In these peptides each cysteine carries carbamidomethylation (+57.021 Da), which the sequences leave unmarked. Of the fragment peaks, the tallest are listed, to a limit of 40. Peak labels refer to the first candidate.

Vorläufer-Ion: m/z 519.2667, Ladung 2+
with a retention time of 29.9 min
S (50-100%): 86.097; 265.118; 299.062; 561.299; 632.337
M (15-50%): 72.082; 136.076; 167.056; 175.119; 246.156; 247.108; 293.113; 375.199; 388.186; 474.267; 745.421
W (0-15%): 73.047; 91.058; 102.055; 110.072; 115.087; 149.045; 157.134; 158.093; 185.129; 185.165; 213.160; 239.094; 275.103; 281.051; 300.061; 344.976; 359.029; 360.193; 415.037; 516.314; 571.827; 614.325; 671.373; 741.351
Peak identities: 175.12 y1, 246.16 y2, 375.20 y3, 474.27 y4, 561.30 y5, 632.34 y6, 745.42 y7, 293.11 b2, 158.09 y1-NH3, 614.33 y6-H2O, 275.10 b2-H2O, 388.19 b3-H2O, 102.06 a1, 265.12 a2, 157.13 LA-CO internal, 185.13 LA internal, 72.08 immonium V, 86.10 immonium L/I, 136.08 immonium Y
Top hit: EYLASVEAR (99%)
Chemical formula: C45H72N12O16
Calculated monoisotopic mass: 1036.5189 Da
Explained intensity: 72%
Cleavages seen: 7 of 8
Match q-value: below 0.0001
Protein's organism: Frankia alni
Residues the ladder does not order: E1-Y2

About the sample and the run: Organism: Frankia alni ACN14a. Conditions of this sample: strain: ACN14a. Digestion: trypsin. Instrument for these spectra: Q Exactive.